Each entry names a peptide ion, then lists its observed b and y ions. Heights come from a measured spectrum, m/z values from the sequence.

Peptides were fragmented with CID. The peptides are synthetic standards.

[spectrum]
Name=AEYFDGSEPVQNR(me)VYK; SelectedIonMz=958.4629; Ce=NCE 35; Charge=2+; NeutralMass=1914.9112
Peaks
* 310.18 3.0 = y2
* 364.15 6.0 = b3
* 409.24 2.0 = y3
* 509.30 6.0 = y8++
* 511.22 2.0 = b4
* 573.82 1.0 = y9++
* 579.36 3.0 = y4
* 617.33 1.0 = y10++
* 626.25 8.0 = b5
* 645.84 47.0 = y11++
* 683.27 1.0 = b6
* 693.40 12.0 = y5
* 703.36 10.0 = y12++
* 770.30 3.0 = b7
* 776.89 11.0 = y13++
* 803.88 2.0 = b14++
* 821.46 16.0 = y6
* 858.42 30.0 = y14++
* 885.41 5.0 = b15++
* 899.34 9.0 = b8
* 920.53 5.0 = y7
* 922.94 4.0 = y15++
* 1017.58 100.0 = y8
* 1095.46 3.0 = b10
* 1146.63 14.0 = y9
* 1223.52 1.0 = b11
* 1233.66 7.0 = y10
* 1290.68 55.0 = y11
* 1405.71 12.0 = y12
* 1507.68 3.0 = b13
* 1552.78 3.0 = y13
* 1606.75 8.0 = b14
* 1769.81 1.0 = b15

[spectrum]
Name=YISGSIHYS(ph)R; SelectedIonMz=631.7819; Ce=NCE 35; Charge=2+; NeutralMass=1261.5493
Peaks
* 277.15 39.0 = b2
* 342.12 9.0 = y2
* 364.19 12.0 = b3
* 378.17 3.0 = y5++
* 421.21 3.0 = b4
* 450.19 6.0 = y7++
* 461.23 2.0 = b8++
* 493.71 100.0 = y8++
* 505.18 13.0 = y3
* 508.24 11.0 = b5
* 544.73 42.0 = b9++
* 550.25 9.0 = y9++
* 621.32 12.0 = b6
* 642.24 20.0 = y4
* 755.32 13.0 = y5
* 758.38 41.0 = b7
* 842.36 9.0 = y6
* 899.38 18.0 = y7
* 921.45 14.0 = b8
* 986.41 74.0 = y8
* 1088.44 4.0 = b9

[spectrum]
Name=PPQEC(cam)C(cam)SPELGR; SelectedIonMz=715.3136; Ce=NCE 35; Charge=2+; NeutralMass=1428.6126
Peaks
* 232.14 5.0 = y2
* 323.17 4.0 = b3
* 345.22 22.0 = y3
* 409.69 1.0 = y7++
* 452.21 12.0 = b4
* 474.27 2.0 = y4
* 489.71 3.0 = y8++
* 554.23 1.0 = y9++
* 571.32 30.0 = y5
* 612.24 8.0 = b5
* 618.26 4.0 = y10++
* 658.35 33.0 = y6
* 666.79 100.0 = y11++
* 772.28 4.0 = b6
* 818.38 17.0 = y7
* 859.31 10.0 = b7
* 978.41 32.0 = y8
* 1085.40 21.0 = b9
* 1107.46 27.0 = y9
* 1198.49 5.0 = b10
* 1235.51 10.0 = y10
* 1255.51 3.0 = b11
* 1332.57 6.0 = y11

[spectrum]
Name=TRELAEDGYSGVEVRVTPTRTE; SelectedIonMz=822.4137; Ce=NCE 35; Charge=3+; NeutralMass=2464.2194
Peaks
* 249.11 2.0 = y2
* 258.16 2.0 = b2
* 387.20 4.0 = b3
* 405.21 4.0 = y3
* 480.27 1.0 = y8++
* 500.28 3.0 = b4
* 506.26 3.0 = y4
* 518.24 3.0 = b9++
* 529.80 100.0 = y9++
* 571.32 6.0 = b5
* 590.27 1.0 = b11++
* 594.32 4.0 = y10++
* 603.31 20.0 = y5
* 639.80 4.0 = b12++
* 643.86 3.0 = y11++
* 672.37 11.0 = y12++
* 700.36 20.0 = b6
* 704.36 18.0 = y6
* 715.88 12.0 = y13++
* 753.86 2.0 = b14++
* 797.42 8.0 = y14++
* 803.43 25.0 = y7
* 815.39 34.0 = b7
* 825.93 25.0 = y15++
* 831.91 4.0 = b15++
* 872.41 9.0 = b8
* 881.44 8.0 = b16++
* 883.44 42.0 = y16++
* 931.97 20.0 = b17++
* 947.96 25.0 = y17++
* 959.53 3.0 = y8
* 980.49 4.0 = b18++
* 983.48 31.0 = y18++
* 1031.02 9.0 = b19++
* 1035.47 11.0 = b9
* 1040.02 35.0 = y19++
* 1058.60 4.0 = y9
* 1104.54 40.0 = y20++
* 1109.07 2.0 = b20++
* 1122.51 4.0 = b10
* 1159.59 4.0 = b21++
* 1179.53 10.0 = b11
* 1182.59 2.0 = y21++
* 1278.60 6.0 = b12
* 1407.64 24.0 = b13
* 1506.71 1.0 = b14

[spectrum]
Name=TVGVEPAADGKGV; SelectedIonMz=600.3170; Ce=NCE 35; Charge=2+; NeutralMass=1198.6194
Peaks
* 201.12 13.0 = b2
* 258.14 10.0 = b3
* 303.20 13.0 = y3
* 309.17 2.0 = y7++
* 357.21 18.0 = b4
* 357.69 5.0 = y8++
* 360.22 14.0 = y4
* 422.21 5.0 = y9++
* 475.25 12.0 = y5
* 486.26 46.0 = b5
* 500.26 95.0 = y11++
* 513.27 5.0 = b11++
* 541.78 25.0 = b12++
* 546.29 11.0 = y6
* 549.79 5.0 = y12++
* 583.31 80.0 = b6
* 617.33 3.0 = y7
* 654.35 4.0 = b7
* 714.38 100.0 = y8
* 725.38 5.0 = b8
* 840.41 10.0 = b9
* 843.42 53.0 = y9
* 897.43 2.0 = b10
* 942.49 6.0 = y10
* 999.51 88.0 = y11
* 1025.53 5.0 = b11
* 1082.55 1.0 = b12

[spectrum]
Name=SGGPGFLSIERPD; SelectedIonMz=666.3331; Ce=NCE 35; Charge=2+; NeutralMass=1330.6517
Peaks
* 231.10 39.0 = y2
* 299.14 4.0 = b4
* 356.16 6.0 = b5
* 387.20 31.0 = y3
* 415.22 4.0 = y7++
* 488.76 3.0 = y8++
* 503.22 31.0 = b6
* 516.24 42.0 = y4
* 517.27 9.0 = y9++
* 551.29 25.0 = b11++
* 565.80 88.0 = y10++
* 594.31 63.0 = y11++
* 599.81 67.0 = b12++
* 616.31 55.0 = b7
* 622.82 22.0 = y12++
* 629.33 46.0 = y5
* 703.34 7.0 = b8
* 716.36 100.0 = y6
* 816.43 10.0 = b9
* 829.44 93.0 = y7
* 945.47 19.0 = b10
* 976.51 24.0 = y8
* 1033.53 11.0 = y9
* 1101.57 79.0 = b11
* 1130.58 3.0 = y10

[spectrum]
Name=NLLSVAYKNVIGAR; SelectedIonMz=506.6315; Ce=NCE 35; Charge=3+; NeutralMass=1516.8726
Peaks
* 175.12 1.0 = y1
* 228.13 2.0 = b2
* 246.16 1.0 = y2
* 258.17 1.0 = y5++
* 303.18 18.0 = y3
* 315.19 2.0 = y6++
* 416.26 44.0 = y4
* 445.26 2.0 = b8++
* 515.33 4.0 = y5
* 551.82 10.0 = b10++
* 589.34 1.0 = y11++
* 608.36 6.0 = b11++
* 629.37 12.0 = y6
* 645.88 100.0 = y12++
* 702.42 5.0 = y13++
* 1102.63 1.0 = b10

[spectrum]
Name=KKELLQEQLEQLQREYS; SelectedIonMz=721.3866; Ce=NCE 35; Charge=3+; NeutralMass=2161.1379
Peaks
* 269.11 4.0 = y2
* 370.74 2.0 = b6++
* 398.16 2.0 = y3
* 499.32 5.0 = b4
* 554.26 12.0 = y4
* 555.83 9.0 = b9++
* 583.30 1.0 = y9++
* 612.41 6.0 = b5
* 620.35 14.0 = b10++
* 647.33 2.0 = y10++
* 682.32 14.0 = y5
* 684.38 15.0 = b11++
* 740.47 14.0 = b6
* 795.40 7.0 = y6
* 804.95 20.0 = b13++
* 869.51 4.0 = b7
* 883.00 19.0 = b14++
* 923.46 8.0 = y7
* 947.52 100.0 = b15++
* 997.57 2.0 = b8
* 1017.53 4.0 = y16++
* 1029.05 16.0 = b16++
* 1052.50 5.0 = y8
* 1110.65 2.0 = b9
* 1165.58 2.0 = y9
* 1239.69 1.0 = b10

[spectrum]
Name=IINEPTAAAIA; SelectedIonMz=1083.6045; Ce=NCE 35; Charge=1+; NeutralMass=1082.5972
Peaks
* 470.26 2.0 = b4
* 567.31 4.0 = b5
* 614.35 9.0 = y7
* 668.36 1.0 = b6
* 739.40 9.0 = b7
* 743.39 2.0 = y8
* 810.44 23.0 = b8
* 857.44 2.0 = y9
* 881.47 62.0 = b9
* 994.56 100.0 = b10

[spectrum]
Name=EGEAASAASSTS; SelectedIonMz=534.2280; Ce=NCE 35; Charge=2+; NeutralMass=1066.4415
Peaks
* 187.07 8.0 = b2
* 207.10 9.0 = y2
* 294.13 17.0 = y3
* 316.11 7.0 = b3
* 381.16 60.0 = y4
* 387.15 15.0 = b4
* 452.20 46.0 = y5
* 458.19 49.0 = b5
* 523.24 31.0 = y6
* 545.22 20.0 = b6
* 610.27 67.0 = y7
* 616.26 34.0 = b7
* 681.30 15.0 = y8
* 687.29 100.0 = b8
* 752.34 7.0 = y9
* 774.33 43.0 = b9
* 861.36 16.0 = b10
* 881.38 2.0 = y10
* 962.41 34.0 = b11

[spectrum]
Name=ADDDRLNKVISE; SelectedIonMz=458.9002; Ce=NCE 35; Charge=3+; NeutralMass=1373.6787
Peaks
* 148.06 3.0 = y1
* 187.07 11.0 = b2
* 235.09 7.0 = y2
* 302.10 2.0 = b3
* 343.66 2.0 = b6++
* 400.68 3.0 = b7++
* 401.74 3.0 = y7++
* 417.13 2.0 = b4
* 447.24 16.0 = y4
* 479.79 3.0 = y8++
* 514.26 4.0 = b9++
* 537.30 12.0 = y9++
* 570.80 10.0 = b10++
* 573.23 11.0 = b5
* 575.34 4.0 = y5
* 594.81 100.0 = y10++
* 614.32 12.0 = b11++
* 652.33 30.0 = y11++
* 686.31 1.0 = b6
* 689.38 3.0 = y6
* 800.35 2.0 = b7

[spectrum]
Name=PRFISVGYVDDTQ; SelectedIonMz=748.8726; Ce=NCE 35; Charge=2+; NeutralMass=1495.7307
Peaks
* 248.12 14.0 = y2
* 254.16 5.0 = b2
* 363.15 4.0 = y3
* 379.22 2.0 = b7++
* 401.23 3.0 = b3
* 460.75 7.0 = b8++
* 478.18 24.0 = y4
* 510.29 10.0 = b9++
* 514.31 40.0 = b4
* 567.80 11.0 = b10++
* 577.25 27.0 = y5
* 601.35 33.0 = b5
* 625.31 21.0 = b11++
* 675.84 100.0 = b12++
* 700.41 79.0 = b6
* 740.31 89.0 = y6
* 757.44 13.0 = b7
* 797.33 25.0 = y7
* 896.40 14.0 = y8
* 920.50 68.0 = b8
* 983.43 37.0 = y9
* 1019.57 81.0 = b9
* 1096.52 2.0 = y10
* 1134.59 37.0 = b10
* 1243.58 4.0 = y11
* 1249.62 44.0 = b11
* 1350.67 34.0 = b12